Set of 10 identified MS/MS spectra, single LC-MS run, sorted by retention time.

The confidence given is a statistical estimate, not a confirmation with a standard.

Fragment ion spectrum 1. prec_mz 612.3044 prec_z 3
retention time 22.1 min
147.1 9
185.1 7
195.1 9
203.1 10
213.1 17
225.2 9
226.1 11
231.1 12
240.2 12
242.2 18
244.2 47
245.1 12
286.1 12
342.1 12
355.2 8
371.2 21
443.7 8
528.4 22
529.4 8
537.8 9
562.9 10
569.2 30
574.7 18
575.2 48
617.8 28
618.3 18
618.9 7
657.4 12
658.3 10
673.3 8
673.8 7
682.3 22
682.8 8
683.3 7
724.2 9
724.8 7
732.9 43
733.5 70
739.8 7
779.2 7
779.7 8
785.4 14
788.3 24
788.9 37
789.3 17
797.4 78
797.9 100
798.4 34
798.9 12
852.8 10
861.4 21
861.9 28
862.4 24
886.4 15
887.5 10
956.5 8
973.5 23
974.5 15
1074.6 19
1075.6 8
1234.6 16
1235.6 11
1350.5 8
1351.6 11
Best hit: IKETEC[+57.0215]TSTQERQPK
Estimated confidence: near certain
PTMs: carbamidomethylation on C6
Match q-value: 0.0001
Fragment matches:
- y13^2, 797.4
- y2, 244.2
- y14^2, 861.9
- y10^2, 617.8
- b7, 862.4
- y8, 973.5
- y11^2, 682.3
- y4, 528.4
- b3, 371.2
- y9, 1074.6
- b2, 242.2
- y14^3, 574.7
- y10, 1234.6
- y7, 886.4
- y8 M+1, 974.5
- y6, 785.4
- y5, 657.4
- y2-H2O, 226.1
- y10 M+1, 1235.6
- y7 M+1, 887.5
- y9^2, 537.8
- y1, 147.1
- b2-NH3, 225.2
- y11-H2O^2, 673.3
- y7^2, 443.7
- y9 M+1, 1075.6
- y4 M+1, 529.4
- y3-NH3, 355.2
- y8-NH3, 956.5

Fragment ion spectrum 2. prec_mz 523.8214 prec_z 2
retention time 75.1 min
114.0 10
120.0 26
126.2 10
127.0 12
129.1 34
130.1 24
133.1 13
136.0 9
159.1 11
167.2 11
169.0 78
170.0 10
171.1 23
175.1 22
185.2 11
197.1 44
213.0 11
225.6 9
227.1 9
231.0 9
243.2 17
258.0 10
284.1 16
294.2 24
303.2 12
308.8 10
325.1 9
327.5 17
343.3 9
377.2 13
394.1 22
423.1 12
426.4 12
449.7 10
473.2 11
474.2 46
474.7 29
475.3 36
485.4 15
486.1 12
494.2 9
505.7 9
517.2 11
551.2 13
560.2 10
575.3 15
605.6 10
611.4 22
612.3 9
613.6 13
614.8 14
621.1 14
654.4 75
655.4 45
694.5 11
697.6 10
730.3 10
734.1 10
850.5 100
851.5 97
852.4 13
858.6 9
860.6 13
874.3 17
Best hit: VPPVPLTAPR
Estimated confidence: near certain
PTMs: none
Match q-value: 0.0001
Fragment matches:
- y8, 850.5
- a2, 169.0
- y6, 654.4
- y9^2, 474.2
- b2, 197.1
- b3, 294.2
- y1, 175.1
- y7^2, 377.2
- y3, 343.3

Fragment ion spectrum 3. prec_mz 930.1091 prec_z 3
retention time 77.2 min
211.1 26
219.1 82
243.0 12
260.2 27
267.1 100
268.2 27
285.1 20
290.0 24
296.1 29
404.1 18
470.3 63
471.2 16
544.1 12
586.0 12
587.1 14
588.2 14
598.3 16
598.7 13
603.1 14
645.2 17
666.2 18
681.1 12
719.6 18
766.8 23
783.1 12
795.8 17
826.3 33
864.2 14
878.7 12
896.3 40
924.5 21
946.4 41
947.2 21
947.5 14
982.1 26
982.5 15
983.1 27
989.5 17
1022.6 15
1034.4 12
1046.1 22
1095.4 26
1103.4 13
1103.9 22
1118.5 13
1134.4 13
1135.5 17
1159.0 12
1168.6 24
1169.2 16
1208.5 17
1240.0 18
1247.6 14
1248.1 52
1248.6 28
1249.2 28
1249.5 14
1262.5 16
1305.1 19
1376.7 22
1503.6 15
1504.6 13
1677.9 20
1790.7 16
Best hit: YMC[+57.0215]ENQATISSKLQTC[+57.0215]C[+57.0215]DKPLLK
Estimated confidence: near certain
PTMs: carbamidomethylation on C3, carbamidomethylation on C16 and carbamidomethylation on C17
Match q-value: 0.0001
Fragment matches:
- a2, 267.1
- y4, 470.3
- y21^2, 1248.1
- y16^2, 946.4
- y15^2, 896.3
- b6, 826.3
- y2, 260.2
- y17^2, 982.1
- y18^2, 1046.1
- precursor-H2O^3, 924.5
- y14, 1677.9
- y13^2, 795.8
- b20^2, 1208.5
- y5, 598.3
- y10, 1262.5
- y4 M+1, 471.2
- y9, 1134.4
- y19^2, 1103.4
- b15^2, 878.7

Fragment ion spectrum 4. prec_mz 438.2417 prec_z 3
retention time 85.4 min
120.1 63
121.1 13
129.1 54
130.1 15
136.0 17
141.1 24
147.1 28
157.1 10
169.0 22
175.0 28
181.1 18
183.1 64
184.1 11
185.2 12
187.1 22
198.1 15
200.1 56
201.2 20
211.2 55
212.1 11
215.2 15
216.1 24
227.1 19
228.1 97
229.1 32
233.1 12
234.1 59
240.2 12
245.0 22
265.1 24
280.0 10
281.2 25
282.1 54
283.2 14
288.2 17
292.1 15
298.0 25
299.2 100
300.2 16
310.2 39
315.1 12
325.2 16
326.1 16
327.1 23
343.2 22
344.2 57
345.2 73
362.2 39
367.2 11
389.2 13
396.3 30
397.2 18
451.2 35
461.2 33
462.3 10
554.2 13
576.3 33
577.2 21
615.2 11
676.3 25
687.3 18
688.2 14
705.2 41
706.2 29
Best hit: NLAPLVEDVQSK
Estimated confidence: near certain
PTMs: none
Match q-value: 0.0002
Fragment matches:
- b3, 299.2
- b2, 228.1
- y2, 234.1
- a2, 200.1
- b3-NH3, 282.1
- y1-H2O, 129.1
- y6, 705.2
- y3, 362.2
- y5, 576.3
- y4, 461.2
- b4, 396.3
- y1, 147.1
- y2-H2O, 216.1
- y4 M+1, 462.3

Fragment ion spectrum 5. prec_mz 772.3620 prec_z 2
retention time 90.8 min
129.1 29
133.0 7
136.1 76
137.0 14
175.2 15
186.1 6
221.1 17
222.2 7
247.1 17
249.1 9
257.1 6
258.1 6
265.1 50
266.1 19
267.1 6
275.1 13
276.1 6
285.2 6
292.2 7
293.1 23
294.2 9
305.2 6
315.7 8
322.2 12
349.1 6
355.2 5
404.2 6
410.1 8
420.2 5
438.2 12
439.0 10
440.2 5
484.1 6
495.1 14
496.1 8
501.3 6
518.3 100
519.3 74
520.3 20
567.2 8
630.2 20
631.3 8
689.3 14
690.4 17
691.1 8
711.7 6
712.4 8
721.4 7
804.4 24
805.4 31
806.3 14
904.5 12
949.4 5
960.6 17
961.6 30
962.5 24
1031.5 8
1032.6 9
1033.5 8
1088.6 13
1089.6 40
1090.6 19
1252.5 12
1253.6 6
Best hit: EYYGAGVNGDPVFR
Estimated confidence: near certain
PTMs: none
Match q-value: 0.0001
Fragment matches:
- y4, 518.3
- imm Y, 136.1
- a2, 265.1
- y7, 804.4
- b2, 293.1
- y6, 690.4
- y9, 960.6
- y1, 175.2
- b4-H2O, 495.1
- y11, 1088.6
- b2-H2O, 275.1
- y2, 322.2
- b3-H2O, 438.2
- y10, 1031.5
- b5-NH3, 567.2
- y2-NH3, 305.2
- y3-NH3, 404.2
- y4-NH3, 501.3

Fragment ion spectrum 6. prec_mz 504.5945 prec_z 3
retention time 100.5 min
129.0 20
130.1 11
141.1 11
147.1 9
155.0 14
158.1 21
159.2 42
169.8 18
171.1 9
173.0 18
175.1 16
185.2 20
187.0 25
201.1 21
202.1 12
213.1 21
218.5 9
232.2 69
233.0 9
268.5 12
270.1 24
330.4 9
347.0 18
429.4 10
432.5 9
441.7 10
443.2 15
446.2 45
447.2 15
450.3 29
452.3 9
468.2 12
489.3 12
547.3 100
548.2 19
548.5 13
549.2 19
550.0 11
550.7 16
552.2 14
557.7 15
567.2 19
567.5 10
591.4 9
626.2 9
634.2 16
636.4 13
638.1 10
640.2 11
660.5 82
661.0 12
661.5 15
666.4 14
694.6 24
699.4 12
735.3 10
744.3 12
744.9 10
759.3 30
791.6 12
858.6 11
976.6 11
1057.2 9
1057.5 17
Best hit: DAPDGPTVVLTVDGR
Estimated confidence: near certain
PTMs: none
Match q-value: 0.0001
Fragment matches:
- y5, 547.3
- y6 or b14-H2O^2, 660.5
- y2, 232.2
- y4, 446.2
- a2, 159.2
- y7, 759.3
- b2, 187.0
- y1-NH3, 158.1
- y5 M+1, 548.2
- y1, 175.1
- y4 M+1, 447.2
- y14^2, 699.4
- y8, 858.6
- b8-H2O, 735.3

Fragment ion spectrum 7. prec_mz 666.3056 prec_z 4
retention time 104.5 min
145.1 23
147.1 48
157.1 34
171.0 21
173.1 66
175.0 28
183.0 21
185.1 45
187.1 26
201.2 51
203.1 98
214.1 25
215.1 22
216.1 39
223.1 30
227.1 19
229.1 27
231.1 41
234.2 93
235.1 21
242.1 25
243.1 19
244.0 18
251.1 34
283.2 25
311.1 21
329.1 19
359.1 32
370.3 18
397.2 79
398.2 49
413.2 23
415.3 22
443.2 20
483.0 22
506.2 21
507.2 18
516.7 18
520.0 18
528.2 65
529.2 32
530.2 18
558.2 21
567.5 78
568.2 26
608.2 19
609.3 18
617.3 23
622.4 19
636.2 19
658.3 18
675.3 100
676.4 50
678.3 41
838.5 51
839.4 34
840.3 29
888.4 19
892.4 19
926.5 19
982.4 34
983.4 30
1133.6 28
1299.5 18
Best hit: TEQNYKNTATVLDSDGSYFMYSK
Estimated confidence: near certain
PTMs: none
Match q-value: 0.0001
Fragment matches:
- y5, 675.3
- a2, 203.1
- y2, 234.2
- y3, 397.2
- y4, 528.2
- y6, 838.5
- y5 M+1, 676.4
- y1, 147.1
- b2, 231.1
- y8, 982.4
- y6 M+1, 839.4
- b3, 359.1
- b10-H2O or b20^2, 1133.6
- b11-NH3^2 or b11-H2O^2, 617.3
- a5, 608.2
- b5, 636.2
- y5-NH3, 658.3
- y11, 1299.5

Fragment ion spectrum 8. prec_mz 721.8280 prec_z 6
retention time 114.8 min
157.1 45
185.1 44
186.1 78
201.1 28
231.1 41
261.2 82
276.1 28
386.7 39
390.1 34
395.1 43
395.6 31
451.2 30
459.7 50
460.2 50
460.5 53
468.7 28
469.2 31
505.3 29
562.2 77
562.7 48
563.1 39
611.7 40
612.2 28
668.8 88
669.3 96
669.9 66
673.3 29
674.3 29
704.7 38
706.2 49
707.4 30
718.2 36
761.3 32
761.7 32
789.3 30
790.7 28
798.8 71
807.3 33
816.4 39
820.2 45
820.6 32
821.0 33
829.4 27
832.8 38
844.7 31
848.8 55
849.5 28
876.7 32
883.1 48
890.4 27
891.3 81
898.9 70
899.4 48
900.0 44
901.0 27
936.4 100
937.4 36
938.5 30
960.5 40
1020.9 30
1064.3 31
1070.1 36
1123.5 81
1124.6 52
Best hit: C[+57.0215]SKESNTELAEDC[+57.0215]EIKHLGQSLDC[+57.0215]NANVYMRPWENK
Estimated confidence: very likely
PTMs: carbamidomethylation on C1, carbamidomethylation on C13 and carbamidomethylation on C24
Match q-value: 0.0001
Fragment matches:
- b8, 936.4
- y2, 261.2
- y8, 1123.5
- y8 M+1, 1124.6
- b6, 706.2
- y7, 960.5
- b8 M+1, 937.4
- y3, 390.1
- b7, 807.3
- b7-H2O, 789.3
- y5, 673.3
- b4, 505.3
- y9^2, 612.2
- b8^2, 468.7
- y6, 829.4

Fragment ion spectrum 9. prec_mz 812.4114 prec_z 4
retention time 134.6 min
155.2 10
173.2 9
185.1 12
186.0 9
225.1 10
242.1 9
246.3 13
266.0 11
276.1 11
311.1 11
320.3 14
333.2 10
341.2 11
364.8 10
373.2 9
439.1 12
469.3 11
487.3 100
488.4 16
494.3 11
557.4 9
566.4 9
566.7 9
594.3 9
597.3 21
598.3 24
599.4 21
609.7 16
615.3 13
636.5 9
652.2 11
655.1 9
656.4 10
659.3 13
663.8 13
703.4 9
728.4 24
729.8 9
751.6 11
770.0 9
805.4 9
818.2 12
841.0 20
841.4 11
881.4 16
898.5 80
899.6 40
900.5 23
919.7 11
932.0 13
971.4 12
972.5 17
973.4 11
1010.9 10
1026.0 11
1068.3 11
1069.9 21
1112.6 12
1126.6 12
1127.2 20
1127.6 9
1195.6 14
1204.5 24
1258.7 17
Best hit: ISHTEEDC[+57.0215]LTFKVHQYFNVGLIQPGSVK
Estimated confidence: very likely
PTMs: carbamidomethylation on C8
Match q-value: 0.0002
Fragment matches:
- y5, 487.3
- y9, 898.5
- y9 M+1, 899.6
- y7, 728.4
- y6-NH3, 598.3
- y6-H2O, 597.3
- y12, 1258.7
- b8 or b25^3, 972.5
- y5 M+1, 488.4
- y2, 246.3
- y6, 615.3
- b4, 439.1
- y8, 841.4
- y5-H2O, 469.3
- y7^2, 364.8
- y3, 333.2
- a2, 173.2
- y4-NH3, 373.2

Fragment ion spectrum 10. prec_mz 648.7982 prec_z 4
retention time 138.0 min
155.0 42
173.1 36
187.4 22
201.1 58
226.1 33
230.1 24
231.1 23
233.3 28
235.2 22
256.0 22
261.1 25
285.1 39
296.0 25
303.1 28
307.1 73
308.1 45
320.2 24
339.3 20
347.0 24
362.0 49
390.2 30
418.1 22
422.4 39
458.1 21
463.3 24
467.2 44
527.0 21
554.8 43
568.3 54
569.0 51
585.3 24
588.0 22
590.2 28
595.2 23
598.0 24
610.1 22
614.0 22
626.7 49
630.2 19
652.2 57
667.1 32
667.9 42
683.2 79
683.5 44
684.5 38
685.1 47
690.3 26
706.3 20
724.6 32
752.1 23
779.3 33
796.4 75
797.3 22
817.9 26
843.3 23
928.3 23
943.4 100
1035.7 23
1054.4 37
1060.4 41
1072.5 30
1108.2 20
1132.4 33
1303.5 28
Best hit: ATAEQLKTVMDDFAQFLDTC[+57.0215]C[+57.0215]K
Estimated confidence: near certain
PTMs: carbamidomethylation on C20 and carbamidomethylation on C21
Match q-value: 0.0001
Fragment matches:
- y7, 943.4
- y5, 683.2
- y6, 796.4
- y2, 307.1
- b12^2, 652.2
- y4, 568.3
- y3, 467.2
- b2-H2O, 155.0
- b8^2, 422.4
- b2, 173.1
- b3-H2O, 226.1
- b12, 1303.5
- b11^2, 595.2
- y6 M+1, 797.3

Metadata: Material from Mus musculus was analysed. Protein cleavage by trypsin. Fragment m/z values are accurate only to about 0.5.